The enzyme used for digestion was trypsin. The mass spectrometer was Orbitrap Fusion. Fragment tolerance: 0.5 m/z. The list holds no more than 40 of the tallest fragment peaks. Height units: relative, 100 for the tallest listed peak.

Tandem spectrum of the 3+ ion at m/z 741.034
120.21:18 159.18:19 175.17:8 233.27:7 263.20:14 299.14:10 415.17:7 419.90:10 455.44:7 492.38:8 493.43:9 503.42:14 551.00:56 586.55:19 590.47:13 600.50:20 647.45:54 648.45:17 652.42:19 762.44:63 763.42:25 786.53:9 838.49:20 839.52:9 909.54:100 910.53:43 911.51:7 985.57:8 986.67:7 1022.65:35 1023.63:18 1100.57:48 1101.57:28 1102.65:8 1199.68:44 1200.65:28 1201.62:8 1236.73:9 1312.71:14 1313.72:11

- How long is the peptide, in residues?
  Its length is 19 residues.

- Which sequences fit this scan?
  IHGLAC(+57.02)WFDVLFDGSTVQR
Est. probability: 0.99
Other candidates: none in contention

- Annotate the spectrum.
  120.21 immonium F
159.18 immonium W
175.17 y1
233.27 b2-H2O
419.90 b7++
455.44 y8++
492.38 b5
493.43 b8++
503.42 y4
551.00 b9++
590.47 y5
600.50 b10++
647.45 y6
648.45 y6 isotope
652.42 b6
762.44 y7
763.42 y7 isotope
838.49 b7
839.52 b7 isotope
909.54 y8
985.57 b8
1022.65 y9
1023.63 y9 isotope
1100.57 b9
1101.57 b9 isotope
1199.68 b10
1200.65 b10 isotope
1236.73 y11
1312.71 b11
1313.72 b11 isotope

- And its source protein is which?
  Probable histone-arginine methyltransferase 1.4 (PRMT14, A3KPF2), residues 388 to 406 (shared; other genes: 1).

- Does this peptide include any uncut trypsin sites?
  None present.

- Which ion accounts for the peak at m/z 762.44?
  m/z 762.44 is identified as y7, representing the last 7 residues (DGSTVQR), charge 1+.